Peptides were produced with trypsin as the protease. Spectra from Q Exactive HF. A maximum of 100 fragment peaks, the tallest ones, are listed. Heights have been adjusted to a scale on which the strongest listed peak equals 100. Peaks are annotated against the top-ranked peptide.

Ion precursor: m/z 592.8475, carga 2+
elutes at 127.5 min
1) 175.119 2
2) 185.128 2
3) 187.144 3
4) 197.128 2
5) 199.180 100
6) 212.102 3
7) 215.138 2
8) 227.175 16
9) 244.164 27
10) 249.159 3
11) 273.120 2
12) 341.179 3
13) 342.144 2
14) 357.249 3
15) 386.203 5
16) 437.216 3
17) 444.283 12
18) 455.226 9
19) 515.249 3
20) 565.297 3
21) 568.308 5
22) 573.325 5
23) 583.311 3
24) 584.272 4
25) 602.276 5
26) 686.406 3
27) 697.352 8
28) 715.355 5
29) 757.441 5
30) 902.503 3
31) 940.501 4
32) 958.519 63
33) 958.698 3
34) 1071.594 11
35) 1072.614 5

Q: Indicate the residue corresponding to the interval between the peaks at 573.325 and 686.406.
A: With a residue mass of 113.084, leucine or isoleucine (L/I) matches the gap of 113.081.

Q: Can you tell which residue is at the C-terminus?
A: Lysine, K.

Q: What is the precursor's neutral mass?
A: 1183.680 Da. Working: subtract the proton mass 1.00728 from the m/z, then multiply by 2.

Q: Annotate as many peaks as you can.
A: 185.128 -> int(AL); 199.180 -> a2; 227.175 -> b2; 244.164 -> y2; 273.120 -> int(GGSA); 357.249 -> y3; 444.283 -> y4; 573.325 -> y5; 686.406 -> y6; 757.441 -> y7; 940.501 -> y10-H2O; 958.519 -> y10; 1071.594 -> y11

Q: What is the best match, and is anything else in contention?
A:
1) IIGGSALESLPK [0.99]

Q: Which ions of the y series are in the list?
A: y2, y3, y4, y5, y6, y7, y10 and y11.

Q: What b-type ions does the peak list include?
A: b2.

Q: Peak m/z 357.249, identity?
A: m/z 357.249 represents y3, namely the last 3 residues (LPK), charge 1+.

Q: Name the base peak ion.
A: The peak at m/z 199.180 is a2: the first 2 residues (II), charge 1+, minus CO.